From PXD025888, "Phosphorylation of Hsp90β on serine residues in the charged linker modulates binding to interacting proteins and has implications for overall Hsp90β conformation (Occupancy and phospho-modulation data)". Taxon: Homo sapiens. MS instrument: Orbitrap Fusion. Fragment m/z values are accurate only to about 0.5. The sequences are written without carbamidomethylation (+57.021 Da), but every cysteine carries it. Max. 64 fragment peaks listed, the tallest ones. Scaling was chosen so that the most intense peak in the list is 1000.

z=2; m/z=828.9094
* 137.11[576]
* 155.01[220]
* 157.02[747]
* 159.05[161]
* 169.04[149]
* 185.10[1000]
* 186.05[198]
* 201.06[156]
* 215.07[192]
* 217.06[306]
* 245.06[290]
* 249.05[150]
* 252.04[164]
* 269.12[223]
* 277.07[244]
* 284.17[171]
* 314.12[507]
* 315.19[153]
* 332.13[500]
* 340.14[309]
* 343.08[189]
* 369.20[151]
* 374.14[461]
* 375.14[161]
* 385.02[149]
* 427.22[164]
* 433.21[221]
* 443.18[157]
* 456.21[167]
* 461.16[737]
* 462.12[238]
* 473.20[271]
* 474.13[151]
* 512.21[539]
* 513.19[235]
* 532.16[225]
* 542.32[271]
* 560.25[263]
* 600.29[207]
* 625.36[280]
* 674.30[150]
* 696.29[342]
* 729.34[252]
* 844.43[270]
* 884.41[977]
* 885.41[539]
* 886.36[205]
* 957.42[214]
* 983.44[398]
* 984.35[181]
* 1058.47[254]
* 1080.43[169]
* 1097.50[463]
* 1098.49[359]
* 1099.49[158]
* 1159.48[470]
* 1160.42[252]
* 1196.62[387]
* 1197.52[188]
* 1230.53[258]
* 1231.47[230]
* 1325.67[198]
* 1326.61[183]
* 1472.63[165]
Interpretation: SPFEVNVGMALGDANK[+8.0142], very high, 99%
PTMs: a heavy SILAC label on K16 | Formula: C65[13C]6H113N17[15N]2O24S | Calculated monoisotopic mass: 1655.8069 Da | Error: -1.6 ppm | Source protein: Filamin-C (FLNC, Q14315) | Location: 362-377 | Observed mass: 1655.804 Da | Order not shown by the fragments: S1-P2, G8-M9, G12-D13
Ions assigned:
137.11,y1-H2O
155.01,y1
157.02,a2
185.10,b2
252.04,y2-NH3
269.12,y2
314.12,b3-H2O
332.13,b3
340.14,y3
433.21,a4
443.18,b4-H2O
461.16,b4
462.12,b4+i
512.21,y5
513.19,y5+i
532.16,a5
542.32,b5-H2O
560.25,b5
625.36,y6
674.30,b6
696.29,y7
884.41,y9
885.41,y9+i
983.44,y10
984.35,y10+i
1097.50,y11
1098.49,y11+i
1196.62,y12
1197.52,y12+i
1325.67,y13
1326.61,y13+i
1472.63,y14